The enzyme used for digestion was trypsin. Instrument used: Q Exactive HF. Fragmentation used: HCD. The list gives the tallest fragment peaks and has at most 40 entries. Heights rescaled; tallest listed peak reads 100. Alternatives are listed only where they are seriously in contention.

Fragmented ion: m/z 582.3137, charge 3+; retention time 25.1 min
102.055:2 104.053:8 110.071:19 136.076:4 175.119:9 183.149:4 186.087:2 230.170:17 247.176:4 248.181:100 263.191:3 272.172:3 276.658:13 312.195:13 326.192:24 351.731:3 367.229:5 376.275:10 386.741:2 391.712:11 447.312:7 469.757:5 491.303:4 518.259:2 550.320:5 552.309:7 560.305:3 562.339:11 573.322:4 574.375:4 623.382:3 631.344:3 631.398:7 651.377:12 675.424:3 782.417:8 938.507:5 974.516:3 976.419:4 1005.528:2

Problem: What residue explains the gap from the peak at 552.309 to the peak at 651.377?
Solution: gap=99.068; residue=valine (V); residue mass=99.068

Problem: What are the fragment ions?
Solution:
491.303 y2
367.229 b1
552.309 b3
276.658 b3^2
651.377 b4
326.192 b4^2
782.417 b5
391.712 b5^2
938.507 b7
469.757 b7^2
623.382 a4
104.053 immonium M
110.071 immonium H
230.170 cleaved tag

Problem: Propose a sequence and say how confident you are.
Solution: (+229.16)-HQGVMVGMGQK(+229.16)D [very high, 99%]

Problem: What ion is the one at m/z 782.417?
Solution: What appears at m/z 782.417 is b5, namely the first 5 residues (HQGVM), charge 1+.

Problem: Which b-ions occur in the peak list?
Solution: b1, b3, b4, b5 and b7.

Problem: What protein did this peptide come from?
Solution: Beta-actin (A0A2D1N4Z5), residues 41 to 52; the same sequence is also encoded elsewhere (other genes: 2).

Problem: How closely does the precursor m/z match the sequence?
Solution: Calculated m/z: 582.3128; error: +1.5 ppm.